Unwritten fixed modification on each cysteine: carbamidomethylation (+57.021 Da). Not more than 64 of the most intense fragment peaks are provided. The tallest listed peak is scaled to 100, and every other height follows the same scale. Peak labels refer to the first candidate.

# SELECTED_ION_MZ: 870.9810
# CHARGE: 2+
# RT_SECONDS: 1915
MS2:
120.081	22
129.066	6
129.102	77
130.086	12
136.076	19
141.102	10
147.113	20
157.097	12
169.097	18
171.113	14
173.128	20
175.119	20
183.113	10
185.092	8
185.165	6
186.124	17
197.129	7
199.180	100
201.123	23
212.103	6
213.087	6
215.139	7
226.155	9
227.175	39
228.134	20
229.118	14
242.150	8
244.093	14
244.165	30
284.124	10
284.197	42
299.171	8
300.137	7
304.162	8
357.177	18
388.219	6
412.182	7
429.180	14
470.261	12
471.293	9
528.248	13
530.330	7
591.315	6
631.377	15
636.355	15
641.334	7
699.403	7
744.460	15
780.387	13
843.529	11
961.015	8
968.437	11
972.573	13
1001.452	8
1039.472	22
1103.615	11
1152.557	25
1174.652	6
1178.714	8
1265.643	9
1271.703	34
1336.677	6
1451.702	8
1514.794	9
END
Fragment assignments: {"147.113": "y1", "244.165": "y2", "530.330": "y5", "631.377": "y6", "744.460": "y7", "843.529": "y8", "972.573": "y9", "1103.615": "y10", "1174.652": "y11", "1271.703": "y12", "636.355": "y12++", "1514.794": "y15", "227.175": "b2", "284.197": "b3", "470.261": "b5", "129.102": "y1-H2O", "130.086": "y1-NH3", "226.155": "y2-H2O", "199.180": "a2", "242.150": "internal IGA", "244.093": "internal GAD", "284.124": "internal ADP", "300.137": "internal PAM", "357.177": "internal IGAD", "388.219": "internal TTGK", "429.180": "internal PAME", "528.248": "internal PAMEV", "641.334": "internal PAMEVI"}
Peptide candidates:
* LIGADPAMEVITTGKPK, probability 0.99
Modified residues: none
Chemical formula: C77H133N19O24S
Intensity explained: 57%
Bonds covered: 12 of 16
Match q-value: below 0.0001
Species: Aliivibrio salmonicida
Neutral mass: 1739.947 Da
Order not shown by the fragments: A4-D5, T13-K15

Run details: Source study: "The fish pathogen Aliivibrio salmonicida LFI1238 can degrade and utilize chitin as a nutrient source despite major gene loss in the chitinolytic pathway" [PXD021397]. organism=Aliivibrio salmonicida LFI1238. Sample details: strain: LFI1238; medium: minimal medium with 1% beta-chitin as sole carbon source; time: mid-exponential phase. The protease here was trypsin. Mass spectrometer: Q Exactive. Fragmentation method: HCD.